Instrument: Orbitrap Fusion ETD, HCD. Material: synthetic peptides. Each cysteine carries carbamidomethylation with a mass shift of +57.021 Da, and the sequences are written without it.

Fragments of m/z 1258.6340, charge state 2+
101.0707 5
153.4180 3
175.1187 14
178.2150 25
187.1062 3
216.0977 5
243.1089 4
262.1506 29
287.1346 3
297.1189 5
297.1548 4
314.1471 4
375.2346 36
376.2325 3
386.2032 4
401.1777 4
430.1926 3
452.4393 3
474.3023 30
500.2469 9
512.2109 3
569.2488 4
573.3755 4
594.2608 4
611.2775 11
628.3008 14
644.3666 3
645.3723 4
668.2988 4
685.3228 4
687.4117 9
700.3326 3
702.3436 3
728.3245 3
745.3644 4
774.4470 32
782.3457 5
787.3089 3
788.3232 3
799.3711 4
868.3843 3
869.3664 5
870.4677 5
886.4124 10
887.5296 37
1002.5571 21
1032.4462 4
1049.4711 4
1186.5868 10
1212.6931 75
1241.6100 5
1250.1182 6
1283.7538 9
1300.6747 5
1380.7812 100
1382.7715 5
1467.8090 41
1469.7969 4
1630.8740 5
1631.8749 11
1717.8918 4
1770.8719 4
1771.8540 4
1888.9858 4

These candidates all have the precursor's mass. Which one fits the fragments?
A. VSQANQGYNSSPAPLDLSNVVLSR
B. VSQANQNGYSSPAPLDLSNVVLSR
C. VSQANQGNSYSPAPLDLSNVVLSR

Choice C (VSQANQGNSYSPAPLDLSNVVLSR). Count the b and y ions that match: 20 for A, 21 for B and 23 for C.

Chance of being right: 0.90
Fragment ions:
- Q immonium, 101.0707
- y(1)+, 175.1187
- b(2)+, 187.1062
- internal SQ, 216.0977
- internal NQ, 243.1089
- y(2)+, 262.1506
- internal SQA, 287.1346
- b(3)-H2O+, 297.1548
- internal QAN, 314.1471
- y(3)+, 375.2346
- y(3)+ isotope, 376.2325
- b(4)+, 386.2032
- internal SQAN, 401.1777
- internal DLSN, 430.1926
- y(4)+, 474.3023
- b(5)+, 500.2469
- y(5)+, 573.3755
- b(6)-NH3+, 611.2775
- b(6)+, 628.3008
- b(7)-NH3+, 668.2988
- b(7)+, 685.3228
- y(6)+, 687.4117
- y(7)+, 774.4470
- b(8)-NH3+, 782.3457
- b(8)+, 799.3711
- b(9)-H2O+, 868.3843
- b(9)-NH3+, 869.3664
- b(9)+, 886.4124
- y(8)+, 887.5296
- y(9)+, 1002.5571
- b(10)-NH3+, 1032.4462
- b(10)+, 1049.4711
- y(11)+, 1212.6931
- prec-NH3++, 1250.1182
- y(13)+, 1380.7812
- y(14)+, 1467.8090
- y(15)+, 1630.8740
- y(16)+, 1717.8918
- y(18)+, 1888.9858